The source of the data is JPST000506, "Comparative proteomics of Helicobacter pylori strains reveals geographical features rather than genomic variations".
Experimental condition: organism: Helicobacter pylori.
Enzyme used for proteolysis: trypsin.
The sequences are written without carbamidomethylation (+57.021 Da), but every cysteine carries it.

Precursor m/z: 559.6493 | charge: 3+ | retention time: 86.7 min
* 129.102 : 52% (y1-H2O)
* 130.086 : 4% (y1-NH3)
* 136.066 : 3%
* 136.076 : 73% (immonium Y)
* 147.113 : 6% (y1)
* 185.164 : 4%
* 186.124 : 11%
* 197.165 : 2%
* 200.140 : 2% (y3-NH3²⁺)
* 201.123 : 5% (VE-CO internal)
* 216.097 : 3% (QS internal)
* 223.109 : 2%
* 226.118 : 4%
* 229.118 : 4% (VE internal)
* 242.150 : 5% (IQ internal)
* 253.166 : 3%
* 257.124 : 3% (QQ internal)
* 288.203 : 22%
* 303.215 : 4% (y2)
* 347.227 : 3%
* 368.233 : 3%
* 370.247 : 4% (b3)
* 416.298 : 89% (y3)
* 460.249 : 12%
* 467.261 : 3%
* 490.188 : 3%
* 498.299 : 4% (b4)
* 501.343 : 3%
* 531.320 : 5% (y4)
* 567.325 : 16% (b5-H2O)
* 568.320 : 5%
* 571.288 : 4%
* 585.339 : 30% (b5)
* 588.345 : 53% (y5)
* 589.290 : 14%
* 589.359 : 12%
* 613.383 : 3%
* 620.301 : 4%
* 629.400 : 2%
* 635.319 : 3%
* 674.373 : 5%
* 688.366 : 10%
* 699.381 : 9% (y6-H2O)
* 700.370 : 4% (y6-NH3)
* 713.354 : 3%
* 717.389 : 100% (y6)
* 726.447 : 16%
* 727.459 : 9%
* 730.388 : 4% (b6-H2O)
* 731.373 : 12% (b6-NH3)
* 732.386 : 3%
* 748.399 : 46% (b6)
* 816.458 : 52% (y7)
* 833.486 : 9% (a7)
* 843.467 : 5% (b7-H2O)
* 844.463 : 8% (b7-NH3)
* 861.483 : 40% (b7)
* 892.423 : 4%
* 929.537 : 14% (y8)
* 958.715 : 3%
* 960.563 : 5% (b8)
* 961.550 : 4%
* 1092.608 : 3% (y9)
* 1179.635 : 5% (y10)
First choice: KIQQSYLVEGDLRK, 0.99
Modified residues: none
Molecular formula: C74H125N21O23
Monoisotopic mass: 1675.9257 Da
Precursor error: +0.2 ppm
Share of listed intensity explained: 79%
Cleavages seen: 11 of 13
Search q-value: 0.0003
Protein match: Small ribosomal subunit protein uS13 (rpsM, P56020)
Position in protein: 59-72
Protein's organism: Helicobacter pylori
Measured neutral mass: 1675.926 Da
Residues whose order the peaks leave open: K1-Q3